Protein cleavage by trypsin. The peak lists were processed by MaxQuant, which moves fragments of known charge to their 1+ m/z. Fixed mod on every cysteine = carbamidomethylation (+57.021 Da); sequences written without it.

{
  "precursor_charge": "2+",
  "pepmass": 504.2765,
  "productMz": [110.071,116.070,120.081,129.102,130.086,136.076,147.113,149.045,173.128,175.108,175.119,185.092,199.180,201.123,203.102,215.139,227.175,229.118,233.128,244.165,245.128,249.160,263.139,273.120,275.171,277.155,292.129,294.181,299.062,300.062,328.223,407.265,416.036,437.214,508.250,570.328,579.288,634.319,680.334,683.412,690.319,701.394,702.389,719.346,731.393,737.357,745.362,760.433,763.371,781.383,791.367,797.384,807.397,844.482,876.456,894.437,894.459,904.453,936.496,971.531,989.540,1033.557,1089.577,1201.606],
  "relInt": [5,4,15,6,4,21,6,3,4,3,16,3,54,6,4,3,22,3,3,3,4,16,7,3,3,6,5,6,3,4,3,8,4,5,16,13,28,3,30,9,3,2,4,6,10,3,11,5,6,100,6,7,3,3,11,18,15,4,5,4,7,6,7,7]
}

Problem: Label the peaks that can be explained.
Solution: 175.119 y1 | 437.214 y3 | 508.250 y4 | 579.288 y5 | 680.334 y6 | 781.383 y7 | 894.459 y8 | 227.175 b2 | 328.223 b3 | 273.120 y2-NH3 | 763.371 y7-H2O | 876.456 y8-H2O | 199.180 a2 | 175.108 int(TT-CO) | 185.092 int(TT-H2O) | 203.102 int(TT) | 215.139 int(LT) | 120.081 imm F

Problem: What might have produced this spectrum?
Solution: LLTTAAFDR
Confidence: fairly confident

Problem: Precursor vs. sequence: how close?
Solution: The mass error is -6.2 ppm, as the calculated m/z is 504.2796.